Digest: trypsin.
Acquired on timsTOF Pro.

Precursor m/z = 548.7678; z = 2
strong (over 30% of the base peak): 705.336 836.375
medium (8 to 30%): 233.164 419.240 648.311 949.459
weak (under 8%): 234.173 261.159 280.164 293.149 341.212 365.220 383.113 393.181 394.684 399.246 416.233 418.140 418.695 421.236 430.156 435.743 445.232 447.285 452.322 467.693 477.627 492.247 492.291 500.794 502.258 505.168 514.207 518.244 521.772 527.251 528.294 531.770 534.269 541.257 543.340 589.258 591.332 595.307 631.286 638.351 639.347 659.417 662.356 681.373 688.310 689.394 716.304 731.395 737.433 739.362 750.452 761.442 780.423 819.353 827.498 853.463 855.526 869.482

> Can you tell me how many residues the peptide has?
9 amino acid residues.

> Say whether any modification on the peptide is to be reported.
No, none to report.

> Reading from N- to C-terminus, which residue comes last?
Residue: arginine (R).

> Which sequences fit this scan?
{"FLMGNDMLR": "confident"}

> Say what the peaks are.
- 233.16: a2
- 261.16: b2
- 418.14: MGND internal
- 418.70: y7++
- 419.24: y3
- 534.27: y4
- 631.29: y5-NH3
- 648.31: y5
- 688.31: y6-NH3
- 705.34: y6
- 819.35: y7-NH3
- 836.38: y7
- 949.46: y8

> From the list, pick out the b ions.
b2.

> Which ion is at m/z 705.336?
The peak at m/z 705.336 is assigned to y6, which represents the last 6 residues (GNDMLR), charge 1+.

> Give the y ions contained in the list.
y3, y4, y5, y6, y7 and y8.

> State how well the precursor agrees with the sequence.
A theoretical m/z of 548.7675 puts the error at +0.5 ppm.